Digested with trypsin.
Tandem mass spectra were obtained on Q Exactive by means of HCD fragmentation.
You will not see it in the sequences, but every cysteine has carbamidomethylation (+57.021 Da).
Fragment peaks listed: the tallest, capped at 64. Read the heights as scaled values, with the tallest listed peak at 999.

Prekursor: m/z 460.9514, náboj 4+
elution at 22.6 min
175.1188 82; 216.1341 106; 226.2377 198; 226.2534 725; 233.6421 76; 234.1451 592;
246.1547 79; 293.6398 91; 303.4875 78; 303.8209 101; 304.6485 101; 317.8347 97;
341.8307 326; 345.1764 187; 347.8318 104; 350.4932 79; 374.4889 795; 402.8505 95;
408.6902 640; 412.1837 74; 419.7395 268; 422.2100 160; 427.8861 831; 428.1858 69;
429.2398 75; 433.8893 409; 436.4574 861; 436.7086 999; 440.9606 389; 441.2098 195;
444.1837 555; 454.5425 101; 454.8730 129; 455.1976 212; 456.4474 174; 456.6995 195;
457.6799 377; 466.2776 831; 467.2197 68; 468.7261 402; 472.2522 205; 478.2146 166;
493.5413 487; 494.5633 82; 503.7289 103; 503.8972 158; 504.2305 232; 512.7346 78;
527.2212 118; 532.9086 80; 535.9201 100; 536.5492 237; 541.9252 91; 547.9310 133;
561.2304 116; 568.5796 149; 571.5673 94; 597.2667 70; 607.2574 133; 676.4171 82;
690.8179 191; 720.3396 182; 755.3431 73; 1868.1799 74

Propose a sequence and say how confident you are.
#1 HYERPRS[+79.9663]DLEDESK (prob. 0.98)

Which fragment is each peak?
234.1451 y2, 478.2146 y4, 607.2574 y5, 720.3396 y6, 568.5796 y13³⁺, 293.6398 b4²⁺, 561.2304 b8²⁺, 374.4889 b8³⁺, 412.1837 b9³⁺, 455.1976 b10³⁺, 493.5413 b11³⁺, 536.5492 b12³⁺, 216.1341 y2-H2O, 345.1764 y3-H2O, 690.8179 b11-H3PO4²⁺, 755.3431 b12-H3PO4²⁺, 436.4574 p-H3PO4⁴⁺, 456.4474 p-H2O⁴⁺, 456.6995 p-NH3⁴⁺, 436.7086 p-H3PO4⁴⁺ 13C

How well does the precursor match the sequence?
Computed m/z 460.9520, giving -1.3 ppm error.

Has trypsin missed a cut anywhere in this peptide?
Yes; the enzyme missed 1, after R6.

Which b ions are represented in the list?
b4, b8, b9, b10, b11 and b12.